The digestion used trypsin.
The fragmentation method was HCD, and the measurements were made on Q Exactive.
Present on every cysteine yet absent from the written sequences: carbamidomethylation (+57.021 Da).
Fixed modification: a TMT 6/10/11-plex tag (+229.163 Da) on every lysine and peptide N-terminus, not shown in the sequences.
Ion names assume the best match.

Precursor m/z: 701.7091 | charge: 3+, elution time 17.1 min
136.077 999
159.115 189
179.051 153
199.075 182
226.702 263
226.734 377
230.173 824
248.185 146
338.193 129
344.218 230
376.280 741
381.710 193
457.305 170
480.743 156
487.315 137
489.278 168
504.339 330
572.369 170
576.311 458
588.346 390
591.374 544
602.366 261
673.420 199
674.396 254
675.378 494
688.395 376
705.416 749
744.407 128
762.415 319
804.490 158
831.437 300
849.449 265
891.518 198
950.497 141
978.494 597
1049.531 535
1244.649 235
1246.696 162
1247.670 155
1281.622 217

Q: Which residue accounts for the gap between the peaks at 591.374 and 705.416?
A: Here the gap is 114.042, a match for asparagine (N) with its residue mass of 114.043.

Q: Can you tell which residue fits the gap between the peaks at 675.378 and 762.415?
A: The residue matching the gap of 87.037 is serine (S), residue mass 87.032.

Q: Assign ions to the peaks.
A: 136.077 [imm(Y)]; 230.173 [whole tag]; 376.280 [y1]; 487.315 [y2-NH3]; 489.278 [b2]; 504.339 [y2]; 576.311 [b3]; 591.374 [y3]; 675.378 [b4]; 688.395 [y4-NH3]; 705.416 [y4]; 744.407 [b5-H2O]; 762.415 [b5]; 804.490 [y5]; 831.437 [b6-H2O]; 849.449 [b6]; 891.518 [y6]; 950.497 [a7]; 978.494 [b7]; 1049.531 [b8]; 1281.622 [b10-H2O]

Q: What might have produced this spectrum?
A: MQSVSSEAYSVNSQK
Conf.: high

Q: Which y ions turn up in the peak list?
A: y1, y2, y3, y4, y5 and y6.

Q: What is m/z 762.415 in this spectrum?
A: That's b5 at m/z 762.415, in other words the first 5 residues (MQSVS), charge 1+.

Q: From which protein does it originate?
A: Protein FATTY ACID EXPORT 3, chloroplastic (FAX3, Q9ZVH7), residues 120 to 134; it is shared, with other genes numbering 2.